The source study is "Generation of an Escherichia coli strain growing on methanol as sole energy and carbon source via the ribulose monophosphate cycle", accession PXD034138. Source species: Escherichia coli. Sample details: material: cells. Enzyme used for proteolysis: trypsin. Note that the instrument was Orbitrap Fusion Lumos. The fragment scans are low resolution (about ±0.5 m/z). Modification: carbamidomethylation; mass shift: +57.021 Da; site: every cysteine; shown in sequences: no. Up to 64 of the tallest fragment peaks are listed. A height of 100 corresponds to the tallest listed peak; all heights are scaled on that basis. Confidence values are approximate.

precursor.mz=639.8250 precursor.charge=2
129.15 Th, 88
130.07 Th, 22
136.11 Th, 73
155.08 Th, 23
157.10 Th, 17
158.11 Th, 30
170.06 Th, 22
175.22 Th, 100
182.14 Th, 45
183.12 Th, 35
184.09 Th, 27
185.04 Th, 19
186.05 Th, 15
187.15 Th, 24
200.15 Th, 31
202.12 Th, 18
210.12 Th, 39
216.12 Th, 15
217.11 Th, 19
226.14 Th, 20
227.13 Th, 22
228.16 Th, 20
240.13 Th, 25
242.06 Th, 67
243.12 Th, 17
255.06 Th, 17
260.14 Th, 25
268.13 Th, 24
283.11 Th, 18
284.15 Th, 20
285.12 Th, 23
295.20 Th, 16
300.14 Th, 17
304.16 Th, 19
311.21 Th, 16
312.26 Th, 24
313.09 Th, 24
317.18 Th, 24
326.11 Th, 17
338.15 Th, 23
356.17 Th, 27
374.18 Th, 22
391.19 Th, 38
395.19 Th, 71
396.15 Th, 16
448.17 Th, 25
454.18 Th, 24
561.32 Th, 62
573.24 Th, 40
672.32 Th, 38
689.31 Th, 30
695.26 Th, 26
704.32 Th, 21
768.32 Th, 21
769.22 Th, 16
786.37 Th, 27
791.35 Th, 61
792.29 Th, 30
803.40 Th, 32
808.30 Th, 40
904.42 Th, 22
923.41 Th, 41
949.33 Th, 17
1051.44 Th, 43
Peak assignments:
y1: 175.22
y3: 395.19
y6: 695.26
y7: 808.30
y8: 923.41
y9: 1051.44
b3: 356.17
y1-H2O: 157.10
b2-H2O: 210.12
b4-NH3: 454.18
a2: 200.15
y2 or b3-H2O: 338.15
immonium Y: 136.11
y3 13C: 396.15
Peptide: QVKDLANDGYR 99%
Mods: none
Calculated monoisotopic mass: 1277.6364 Da
Mass error: -0.8 ppm
Matched intensity: 30%
Backbone bonds with an ion: 6 of 10
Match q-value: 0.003
From protein: Large ribosomal subunit protein uL3 (rplC, P60440)
Location: 36-46
Order taken from the database: Q1-V2, A6-D8, G9-Y10